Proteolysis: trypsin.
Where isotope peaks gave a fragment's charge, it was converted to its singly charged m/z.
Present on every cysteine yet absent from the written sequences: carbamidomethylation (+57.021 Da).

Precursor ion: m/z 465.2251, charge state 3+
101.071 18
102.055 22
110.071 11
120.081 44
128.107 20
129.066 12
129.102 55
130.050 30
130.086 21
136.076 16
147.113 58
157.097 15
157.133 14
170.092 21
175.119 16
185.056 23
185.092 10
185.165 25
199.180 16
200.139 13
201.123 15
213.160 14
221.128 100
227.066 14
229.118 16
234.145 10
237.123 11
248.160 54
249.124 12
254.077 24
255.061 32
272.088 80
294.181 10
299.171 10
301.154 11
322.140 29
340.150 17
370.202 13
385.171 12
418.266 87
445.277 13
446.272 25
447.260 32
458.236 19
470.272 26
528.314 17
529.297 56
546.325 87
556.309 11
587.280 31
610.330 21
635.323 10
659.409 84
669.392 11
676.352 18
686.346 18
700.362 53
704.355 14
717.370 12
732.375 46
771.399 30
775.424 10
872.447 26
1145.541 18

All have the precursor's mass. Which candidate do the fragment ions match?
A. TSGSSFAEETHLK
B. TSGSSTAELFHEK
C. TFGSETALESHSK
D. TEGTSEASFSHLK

The answer is C.

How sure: 99%
Peaks accounted for: 102.06 (immonium E) | 110.07 (immonium H) | 120.08 (immonium F) | 129.10 (y1-H2O) | 130.09 (y1-NH3) | 147.11 (y1) | 221.13 (a2) | 234.15 (y2) | 249.12 (b2) | 458.24 (y4) | 587.28 (y5) | 700.36 (y6) | 771.40 (y7) | 872.45 (y8) | 1145.54 (y11)